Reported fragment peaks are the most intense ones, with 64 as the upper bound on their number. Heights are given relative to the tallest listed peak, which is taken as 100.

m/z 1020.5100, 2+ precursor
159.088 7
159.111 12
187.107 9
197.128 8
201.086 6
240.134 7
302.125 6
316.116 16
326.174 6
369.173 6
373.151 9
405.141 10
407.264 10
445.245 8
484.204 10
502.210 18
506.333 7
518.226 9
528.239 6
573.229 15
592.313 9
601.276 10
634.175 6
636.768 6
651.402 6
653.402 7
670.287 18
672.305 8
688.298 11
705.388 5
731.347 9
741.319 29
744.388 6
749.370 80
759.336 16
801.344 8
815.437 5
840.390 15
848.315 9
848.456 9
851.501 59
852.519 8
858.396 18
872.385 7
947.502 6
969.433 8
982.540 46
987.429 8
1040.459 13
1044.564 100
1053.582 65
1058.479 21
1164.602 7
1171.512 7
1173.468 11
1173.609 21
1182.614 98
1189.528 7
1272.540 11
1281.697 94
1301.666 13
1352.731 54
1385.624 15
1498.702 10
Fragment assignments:
m/z 159.111: a2
m/z 187.107: b2
m/z 201.086: AE internal
m/z 240.134: b3-H2O
m/z 316.116: AED internal
m/z 369.173: b4-H2O
m/z 373.151: DWA internal
m/z 407.264: y3
m/z 445.245: PTFV internal
m/z 484.204: b5-H2O
m/z 502.210: b5
m/z 506.333: y4
m/z 592.313: PTFVF internal
m/z 653.402: y5
m/z 670.287: b6-H2O
m/z 688.298: b6
m/z 741.319: b7-H2O
m/z 759.336: b7
m/z 840.390: b8-H2O
m/z 851.501: y7
m/z 858.396: b8
m/z 969.433: b9-H2O
m/z 982.540: y8
m/z 987.429: b9
m/z 1040.459: b10-H2O
m/z 1053.582: y9
m/z 1058.479: b10
m/z 1164.602: y10-H2O
m/z 1171.512: b11-H2O
m/z 1182.614: y10
m/z 1189.528: b11
m/z 1281.697: y11
m/z 1352.731: y12
First choice: SVAEDWAVEAMPTFVFIK, probability 99%
Modifications: none
Molecular formula: C96H142N20O27S
Monoisotopic mass: 2039.0074 Da
Bonds covered: 11 of 17

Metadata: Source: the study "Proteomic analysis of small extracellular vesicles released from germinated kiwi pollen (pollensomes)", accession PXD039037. The origin of the sample is Actinidia chinensis. Sample conditions: material: extracellular vesicles from pollen; treatment: germinated pollen; medium: germination medium (10% sucrose, boric acid, calcium nitrate). Enzymatic digestion was performed using trypsin. Acquisition instrument: TripleTOF 6600.